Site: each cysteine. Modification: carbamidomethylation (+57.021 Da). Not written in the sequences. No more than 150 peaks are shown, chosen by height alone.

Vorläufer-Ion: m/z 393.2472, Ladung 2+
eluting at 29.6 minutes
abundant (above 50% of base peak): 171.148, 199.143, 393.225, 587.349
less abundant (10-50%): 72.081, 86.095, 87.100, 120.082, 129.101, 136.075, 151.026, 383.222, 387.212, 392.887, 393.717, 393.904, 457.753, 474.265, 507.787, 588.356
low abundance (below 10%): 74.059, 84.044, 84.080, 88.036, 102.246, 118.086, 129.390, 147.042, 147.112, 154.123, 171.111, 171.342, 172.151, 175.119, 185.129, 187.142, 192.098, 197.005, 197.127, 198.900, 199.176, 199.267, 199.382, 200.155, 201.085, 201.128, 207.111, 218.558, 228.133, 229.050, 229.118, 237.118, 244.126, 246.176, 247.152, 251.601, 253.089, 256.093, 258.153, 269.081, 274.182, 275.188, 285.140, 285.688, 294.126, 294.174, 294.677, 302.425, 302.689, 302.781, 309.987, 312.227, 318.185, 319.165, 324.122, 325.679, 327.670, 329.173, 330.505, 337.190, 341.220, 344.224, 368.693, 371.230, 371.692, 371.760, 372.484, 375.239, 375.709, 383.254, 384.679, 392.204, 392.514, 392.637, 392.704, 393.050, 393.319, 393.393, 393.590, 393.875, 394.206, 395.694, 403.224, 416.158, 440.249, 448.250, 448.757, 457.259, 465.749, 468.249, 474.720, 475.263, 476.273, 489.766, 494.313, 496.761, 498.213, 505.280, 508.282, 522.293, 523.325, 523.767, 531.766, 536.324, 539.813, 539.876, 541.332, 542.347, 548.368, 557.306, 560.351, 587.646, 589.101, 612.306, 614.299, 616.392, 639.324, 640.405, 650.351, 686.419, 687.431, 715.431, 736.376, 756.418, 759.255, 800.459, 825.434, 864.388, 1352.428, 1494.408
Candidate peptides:
- VVIAEVR [confident, 99%]
Monoisotopic mass: 784.4807 Da
Share of listed intensity explained: 40%
Precursor neutral mass: 784.480 Da
Peaks accounted for: 72.081 Imm-V, 84.044 Imm-E-H2O, 86.095 Imm-L/I, 171.148 a2+, 172.151 a2+ M+1, 175.119 y1+, 185.129 int(IA), 199.143 b2+, 201.085 int(AE), 229.118 int(EV), 274.182 y2+, 294.174 y5++, 294.677 y5++ M+1, 312.227 b3+, 403.224 y3+, 474.265 y4+, 587.349 y5+, 588.356 y5+ M+1, 686.419 y6+

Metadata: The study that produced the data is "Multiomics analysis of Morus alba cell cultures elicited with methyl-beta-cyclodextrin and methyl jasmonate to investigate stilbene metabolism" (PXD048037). The sample was prepared from Morus alba. Sample details: material: suspension culture cells; extract: total protein, phenol extraction, tryptic digest. Proteins were digested with trypsin. Acquired on 6550 iFunnel Q-TOF LC/MS with CID.